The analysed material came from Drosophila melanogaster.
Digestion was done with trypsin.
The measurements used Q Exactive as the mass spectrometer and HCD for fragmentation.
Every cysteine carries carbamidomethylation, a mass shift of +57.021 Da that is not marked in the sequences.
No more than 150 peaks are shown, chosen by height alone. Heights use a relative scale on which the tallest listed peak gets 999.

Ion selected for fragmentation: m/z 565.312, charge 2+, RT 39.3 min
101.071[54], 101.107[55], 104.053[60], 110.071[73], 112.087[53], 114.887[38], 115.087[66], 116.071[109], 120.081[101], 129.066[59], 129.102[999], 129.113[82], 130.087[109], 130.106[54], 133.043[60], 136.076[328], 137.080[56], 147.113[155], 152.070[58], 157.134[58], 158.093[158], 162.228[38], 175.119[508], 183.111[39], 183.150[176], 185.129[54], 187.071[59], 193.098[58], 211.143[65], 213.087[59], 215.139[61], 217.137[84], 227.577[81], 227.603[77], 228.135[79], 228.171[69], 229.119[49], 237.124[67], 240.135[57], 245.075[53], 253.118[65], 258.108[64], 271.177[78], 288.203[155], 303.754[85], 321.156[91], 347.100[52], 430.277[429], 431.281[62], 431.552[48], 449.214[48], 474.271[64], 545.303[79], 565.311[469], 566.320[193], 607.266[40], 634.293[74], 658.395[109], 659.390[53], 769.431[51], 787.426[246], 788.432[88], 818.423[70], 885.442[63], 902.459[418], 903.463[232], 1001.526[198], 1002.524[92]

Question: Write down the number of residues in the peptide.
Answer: The peptide has 10 residues.

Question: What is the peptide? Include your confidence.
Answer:
* KVDELDAALR (prob. 99%)

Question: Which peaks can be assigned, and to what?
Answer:
mz,ion
101.107,a1
112.087,imm(R-17)
129.113,imm(R)
158.093,y1-17
175.119,y1
211.143,b2-17
228.171,b2
258.108,int. DAA
271.177,y2-17
288.203,y2
430.277,y4
431.281,y4+i
545.303,y5
565.311,precursor^2
658.395,y6
787.426,y7
788.432,y7+i
902.459,y8
903.463,y8+i
1001.526,y9
1002.524,y9+i